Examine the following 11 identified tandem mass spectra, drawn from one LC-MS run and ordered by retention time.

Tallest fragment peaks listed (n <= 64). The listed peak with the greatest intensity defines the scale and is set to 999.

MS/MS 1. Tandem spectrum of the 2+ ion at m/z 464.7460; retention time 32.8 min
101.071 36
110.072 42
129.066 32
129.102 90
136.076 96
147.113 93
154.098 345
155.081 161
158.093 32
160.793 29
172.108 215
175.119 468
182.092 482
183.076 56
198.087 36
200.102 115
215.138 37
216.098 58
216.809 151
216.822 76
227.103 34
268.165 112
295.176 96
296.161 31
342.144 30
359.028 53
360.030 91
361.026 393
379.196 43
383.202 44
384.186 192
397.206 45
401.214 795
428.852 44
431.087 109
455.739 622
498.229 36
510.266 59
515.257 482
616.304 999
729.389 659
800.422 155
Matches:
1) QAITNPER (prob. 99%)
Assigned peaks:
| m/z | ion |
|---|---|
| 101.071 | a1 |
| 158.093 | y1-NH3 |
| 172.108 | a2 |
| 175.119 | y1 |
| 182.092 | b2-H2O |
| 183.076 | b2-NH3 |
| 198.087 | int. TN-H2O |
| 200.102 | b2 |
| 215.138 | int. IT |
| 216.098 | int. TN |
| 227.103 | int. PE |
| 295.176 | b3-H2O |
| 296.161 | b3-NH3 |
| 383.202 | y3-H2O |
| 384.186 | y3-NH3 |
| 397.206 | b4-NH3 |
| 401.214 | y3 |
| 455.739 | prec-H2O²⁺ |
| 498.229 | y4-NH3 |
| 510.266 | b5-H2O |
| 515.257 | y4 |
| 616.304 | y5 |
| 729.389 | y6 |
| 800.422 | y7 |

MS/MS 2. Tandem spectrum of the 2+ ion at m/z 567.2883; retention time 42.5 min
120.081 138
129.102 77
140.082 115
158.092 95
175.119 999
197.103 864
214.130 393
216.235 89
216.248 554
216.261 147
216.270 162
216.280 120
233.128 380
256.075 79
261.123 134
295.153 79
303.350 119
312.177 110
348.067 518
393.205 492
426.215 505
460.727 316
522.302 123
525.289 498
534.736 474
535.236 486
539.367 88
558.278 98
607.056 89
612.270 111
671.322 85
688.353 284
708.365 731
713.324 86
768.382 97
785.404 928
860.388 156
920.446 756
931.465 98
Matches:
1) GRPDGETFVR (prob. 99%)
Assigned peaks:
| m/z | ion |
|---|---|
| 120.081 | Imm-F |
| 158.092 | y1-NH3 |
| 175.119 | y1 |
| 197.103 | b2-NH3 |
| 214.130 | b2 |
| 460.727 | y8²⁺ |
| 522.302 | y4 |
| 558.278 | prec-H2O²⁺ |
| 612.270 | b6 |
| 708.365 | y6 |
| 713.324 | b7 |
| 860.388 | b8 |
| 920.446 | y8 |

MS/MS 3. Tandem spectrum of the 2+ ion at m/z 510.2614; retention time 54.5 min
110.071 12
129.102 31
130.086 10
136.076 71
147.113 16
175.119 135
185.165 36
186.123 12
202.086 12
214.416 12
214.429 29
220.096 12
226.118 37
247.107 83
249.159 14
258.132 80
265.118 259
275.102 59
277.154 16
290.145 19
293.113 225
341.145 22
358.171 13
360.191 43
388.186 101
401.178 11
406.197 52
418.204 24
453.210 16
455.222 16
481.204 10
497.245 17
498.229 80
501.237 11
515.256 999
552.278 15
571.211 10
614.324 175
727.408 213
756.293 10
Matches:
1) EYLVPQDR (prob. 99%)
Assigned peaks:
| m/z | ion |
|---|---|
| 136.076 | Imm-Y |
| 175.119 | y1 |
| 226.118 | int. PQ |
| 249.159 | int. YL-CO |
| 258.132 | y4²⁺ |
| 265.118 | a2 |
| 275.102 | b2-H2O |
| 277.154 | int. YL |
| 290.145 | y2 |
| 293.113 | b2 |
| 341.145 | int. PQD |
| 388.186 | b3-H2O |
| 401.178 | y3-NH3 |
| 406.197 | b3 |
| 418.204 | y3 |
| 497.245 | y4-H2O |
| 498.229 | y4-NH3 |
| 515.256 | y4 |
| 614.324 | y5 |
| 727.408 | y6 |

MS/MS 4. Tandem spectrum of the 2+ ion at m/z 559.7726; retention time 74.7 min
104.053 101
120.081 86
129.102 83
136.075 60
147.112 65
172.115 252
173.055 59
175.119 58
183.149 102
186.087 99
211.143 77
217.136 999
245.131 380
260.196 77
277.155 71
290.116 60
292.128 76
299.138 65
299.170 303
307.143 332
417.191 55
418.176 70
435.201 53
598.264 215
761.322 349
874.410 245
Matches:
1) MIIYYQC(cam)K (prob. 99%)
Assigned peaks:
| m/z | ion |
|---|---|
| 104.053 | Imm-M |
| 129.102 | y1-H2O |
| 136.075 | Imm-Y |
| 147.112 | y1 |
| 217.136 | a2 |
| 245.131 | b2 |
| 277.155 | int. IY |
| 290.116 | y2-NH3 |
| 292.128 | int. YQ |
| 307.143 | y2 |
| 417.191 | y3-H2O |
| 418.176 | y3-NH3 |
| 435.201 | y3 |
| 598.264 | y4 |
| 761.322 | y5 |
| 874.410 | y6 |

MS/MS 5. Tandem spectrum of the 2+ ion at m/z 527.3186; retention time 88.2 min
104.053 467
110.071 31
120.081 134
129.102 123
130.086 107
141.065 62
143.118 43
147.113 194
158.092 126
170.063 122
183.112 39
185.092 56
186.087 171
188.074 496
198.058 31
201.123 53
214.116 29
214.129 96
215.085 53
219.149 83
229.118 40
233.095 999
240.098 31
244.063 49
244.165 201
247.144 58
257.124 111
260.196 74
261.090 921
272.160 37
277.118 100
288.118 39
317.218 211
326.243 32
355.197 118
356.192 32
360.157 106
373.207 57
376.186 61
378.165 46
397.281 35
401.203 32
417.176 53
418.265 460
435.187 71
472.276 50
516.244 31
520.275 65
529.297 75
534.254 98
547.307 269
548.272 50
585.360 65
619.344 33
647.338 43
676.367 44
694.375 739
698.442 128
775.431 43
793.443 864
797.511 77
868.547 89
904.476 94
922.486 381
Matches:
1) NAAVLLVEPK (prob. 99%)
Assigned peaks:
| m/z | ion |
|---|---|
| 129.102 | y1-H2O |
| 130.086 | y1-NH3 |
| 147.113 | y1 |
| 158.092 | a2 |
| 186.087 | b2 |
| 240.098 | b3-NH3 |
| 244.165 | y2 |
| 257.124 | b3 |
| 326.243 | int. VLL |
| 355.197 | y3-H2O |
| 356.192 | b4 |
| 373.207 | y3 |
| 397.281 | int. AVLL |
| 472.276 | y4 |
| 585.360 | y5 |
| 698.442 | y6 |
| 793.443 | b8-NH3 |
| 797.511 | y7 |
| 868.547 | y8 |
Probably co-isolated: MEVFETGIK, 2+, precursor 527.27. Ions: y2 260.196, b2 261.090, y3 317.218, b3 360.157, y4 418.265, y5 547.307, y6 694.375, y8 922.486

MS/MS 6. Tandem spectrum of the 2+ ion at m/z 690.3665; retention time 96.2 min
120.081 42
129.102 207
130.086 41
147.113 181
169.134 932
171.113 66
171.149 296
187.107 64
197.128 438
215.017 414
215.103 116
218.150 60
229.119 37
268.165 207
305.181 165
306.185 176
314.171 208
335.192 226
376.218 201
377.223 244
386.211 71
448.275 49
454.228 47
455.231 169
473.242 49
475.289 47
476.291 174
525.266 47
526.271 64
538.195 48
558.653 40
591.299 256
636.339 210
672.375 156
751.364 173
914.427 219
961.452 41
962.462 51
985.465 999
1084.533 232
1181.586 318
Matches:
1) VVPVAYDGMITSK (prob. 99%)
Assigned peaks:
| m/z | ion |
|---|---|
| 129.102 | y1-H2O |
| 130.086 | y1-NH3 |
| 147.113 | y1 |
| 169.134 | int. VP-CO |
| 171.113 | int. VA |
| 171.149 | a2 |
| 197.128 | int. VP |
| 268.165 | int. PVA |
| 335.192 | y3 |
| 448.275 | y4 |
| 591.299 | y11²⁺ |
| 636.339 | y6 |
| 751.364 | y7 |
| 914.427 | y8 |
| 985.465 | y9 |
| 1084.533 | y10 |
| 1181.586 | y11 |

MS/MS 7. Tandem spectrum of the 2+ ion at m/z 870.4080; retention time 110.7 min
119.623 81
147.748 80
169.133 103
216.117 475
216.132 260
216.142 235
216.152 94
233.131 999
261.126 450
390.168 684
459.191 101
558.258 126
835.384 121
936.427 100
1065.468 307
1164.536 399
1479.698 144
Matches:
1) M(ox)IESVVETDEALMEK (prob. 90%)
Assigned peaks:
| m/z | ion |
|---|---|
| 233.131 | a2 |
| 261.126 | b2 |
| 390.168 | b3 |
| 459.191 | b4-H2O |
| 558.258 | b5-H2O |
| 835.384 | y7 |
| 936.427 | y8 |
| 1065.468 | y9 |
| 1164.536 | y10 |
| 1479.698 | y13 |

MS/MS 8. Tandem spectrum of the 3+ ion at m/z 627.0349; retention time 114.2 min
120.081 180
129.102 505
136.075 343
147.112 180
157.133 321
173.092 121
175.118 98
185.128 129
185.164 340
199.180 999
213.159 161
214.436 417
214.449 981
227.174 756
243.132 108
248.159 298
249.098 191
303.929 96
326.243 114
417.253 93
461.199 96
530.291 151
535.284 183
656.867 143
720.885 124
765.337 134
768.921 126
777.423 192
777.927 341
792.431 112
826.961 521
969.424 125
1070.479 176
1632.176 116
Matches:
1) LLVIEKDETLNHLITK (prob. 90%)
Assigned peaks:
| m/z | ion |
|---|---|
| 129.102 | y1-H2O |
| 147.112 | y1 |
| 199.180 | a2 |
| 227.174 | b2 |
| 248.159 | y2 |
| 326.243 | b3 |
| 720.885 | y12²⁺ |
| 768.921 | y13-NH3²⁺ |
| 777.423 | y13²⁺ |
| 777.927 | y13²⁺ isotope |
| 826.961 | y14²⁺ |

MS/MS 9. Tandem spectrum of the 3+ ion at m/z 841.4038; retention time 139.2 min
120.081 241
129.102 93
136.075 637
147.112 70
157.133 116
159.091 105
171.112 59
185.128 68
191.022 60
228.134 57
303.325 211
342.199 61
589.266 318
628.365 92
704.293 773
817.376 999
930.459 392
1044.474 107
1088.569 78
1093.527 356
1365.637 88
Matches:
1) IGSSYFQNFIGSQYIIDENGNR (prob. 90%)
Assigned peaks:
| m/z | ion |
|---|---|
| 120.081 | Imm-F |
| 136.075 | Imm-Y |
| 171.112 | b2 |
| 342.199 | int. IID |
| 589.266 | y5 |
| 704.293 | y6 |
| 817.376 | y7 |
| 930.459 | y8 |
| 1044.474 | b9 |
| 1093.527 | y9 |
| 1365.637 | y12 |

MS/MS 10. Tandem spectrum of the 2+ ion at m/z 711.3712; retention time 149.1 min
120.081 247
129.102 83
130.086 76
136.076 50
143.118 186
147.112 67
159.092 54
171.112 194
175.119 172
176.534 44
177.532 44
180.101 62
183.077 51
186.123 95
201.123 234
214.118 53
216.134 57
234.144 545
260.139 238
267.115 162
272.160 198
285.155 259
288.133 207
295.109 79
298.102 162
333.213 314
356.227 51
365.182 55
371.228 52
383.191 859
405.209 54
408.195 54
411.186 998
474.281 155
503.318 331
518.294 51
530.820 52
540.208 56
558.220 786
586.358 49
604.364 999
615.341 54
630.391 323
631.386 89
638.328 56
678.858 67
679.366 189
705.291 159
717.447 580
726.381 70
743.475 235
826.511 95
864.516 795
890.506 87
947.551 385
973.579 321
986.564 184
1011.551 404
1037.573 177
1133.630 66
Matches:
1) (pyro)-QADIM(ox)FITGLVSK (prob. 99%)
Assigned peaks:
| m/z | ion |
|---|---|
| 120.081 | Imm-F |
| 129.102 | y1-H2O |
| 130.086 | y1-NH3 |
| 143.118 | int. GL-CO |
| 147.112 | y1 |
| 171.112 | int. GL |
| 183.077 | b2 |
| 216.134 | y2-H2O |
| 234.144 | y2 |
| 267.115 | int. M(ox)F-CO |
| 272.160 | int. ITG |
| 295.109 | int. M(ox)F |
| 298.102 | b3 |
| 333.213 | y3 |
| 371.228 | int. TGLV |
| 383.191 | a4 |
| 408.195 | int. IM(ox)F |
| 411.186 | b4 |
| 503.318 | y5 |
| 540.208 | b5-H2O |
| 558.220 | b5 |
| 586.358 | y6-H2O |
| 604.364 | y6 |
| 679.366 | prec-CH4SO²⁺ |
| 705.291 | b6 |
| 717.447 | y7 |
| 864.516 | y8 |
| 947.551 | y9-CH4SO |
| 1011.551 | y9 |

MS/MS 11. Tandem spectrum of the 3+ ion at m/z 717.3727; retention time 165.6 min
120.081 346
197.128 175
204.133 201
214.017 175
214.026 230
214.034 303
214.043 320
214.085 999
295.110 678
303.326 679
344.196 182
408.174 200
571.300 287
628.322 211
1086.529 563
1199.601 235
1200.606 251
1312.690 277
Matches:
1) FM(ox)TPVFVLLDETLGHMVGK (prob. 90%)
Assigned peaks:
| m/z | ion |
|---|---|
| 120.081 | Imm-F |
| 197.128 | int. PV |
| 204.133 | y2 |
| 295.110 | b2 |
| 344.196 | int. PVF |
| 571.300 | y5 |
| 628.322 | y6 |
| 1086.529 | y10 |
| 1199.601 | y11 |
| 1200.606 | y11 isotope |
| 1312.690 | y12 |

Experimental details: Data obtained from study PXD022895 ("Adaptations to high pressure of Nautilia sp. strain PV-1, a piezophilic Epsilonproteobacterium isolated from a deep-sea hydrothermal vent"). The sample is from Nautilia sp. PV-1. The study examines how hydrostatic pressure affects protein expression in a piezophilic, thermophilic, chemolithoautotrophic deep-sea vent bacterium. Cells were grown in a high-pressure continuous culture at high pressure (20 MPa) and low pressure, and in low-pressure batch culture, and compared by label-free spectral-counting proteomics with two biological and two technical replicates. Conditions of this sample: strain: PV-1; material: cells; genome: NZ_CP026530. The protease used was trypsin. Measured on Q Exactive HF.